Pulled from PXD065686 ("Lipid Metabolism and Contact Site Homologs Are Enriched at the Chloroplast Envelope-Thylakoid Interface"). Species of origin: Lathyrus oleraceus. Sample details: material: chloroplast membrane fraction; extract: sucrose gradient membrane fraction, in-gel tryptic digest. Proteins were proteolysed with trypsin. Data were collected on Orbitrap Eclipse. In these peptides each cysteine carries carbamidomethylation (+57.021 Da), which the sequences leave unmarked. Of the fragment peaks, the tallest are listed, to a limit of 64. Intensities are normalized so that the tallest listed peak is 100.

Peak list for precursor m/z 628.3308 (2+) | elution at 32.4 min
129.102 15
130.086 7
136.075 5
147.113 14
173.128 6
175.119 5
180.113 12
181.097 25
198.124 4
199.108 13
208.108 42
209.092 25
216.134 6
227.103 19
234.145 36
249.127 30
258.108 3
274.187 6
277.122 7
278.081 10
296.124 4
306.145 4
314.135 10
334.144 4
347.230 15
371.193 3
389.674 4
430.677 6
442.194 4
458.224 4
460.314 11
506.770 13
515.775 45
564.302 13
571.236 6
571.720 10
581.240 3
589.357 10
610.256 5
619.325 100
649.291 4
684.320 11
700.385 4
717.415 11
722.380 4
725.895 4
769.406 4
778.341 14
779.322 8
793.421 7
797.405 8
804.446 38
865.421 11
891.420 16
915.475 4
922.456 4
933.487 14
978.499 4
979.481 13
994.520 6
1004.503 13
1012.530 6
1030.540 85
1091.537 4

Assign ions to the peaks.
mz,ion
129.10,y1-H2O
130.09,y1-NH3
147.11,y1
198.12,a2
199.11,internal-PE-CO
208.11,b2-H2O
209.09,b2-NH3
216.13,y2-H2O
227.10,internal-PE
234.15,y2
258.11,internal-QE
296.12,internal-PES-H2O
306.15,b3-NH3
314.14,internal-PES
347.23,y3
371.19,internal-QEL
442.19,internal-PESQ
458.22,internal-SQEL
460.31,y4
506.77,y9-H2O++
515.78,y9++
564.30,y10++
571.24,internal-PESQE
589.36,y5
619.33,precursor-H2O++
649.29,b6-H2O
684.32,internal-PESQEL
700.39,y6-NH3
717.42,y6
778.34,b7-H2O
779.32,b7-NH3
804.45,y7
891.42,b8-H2O
915.48,y8-H2O
933.49,y8
1004.50,b9-H2O
1012.53,y9-H2O
1030.54,y9
1091.54,b10-H2O

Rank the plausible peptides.
QPPESQELLSK
Match confidence: high, 99%

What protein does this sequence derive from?
Uncharacterized protein (KIW84_040005, A0A9D4X7F9, Pisum sativum), residues 246 to 256.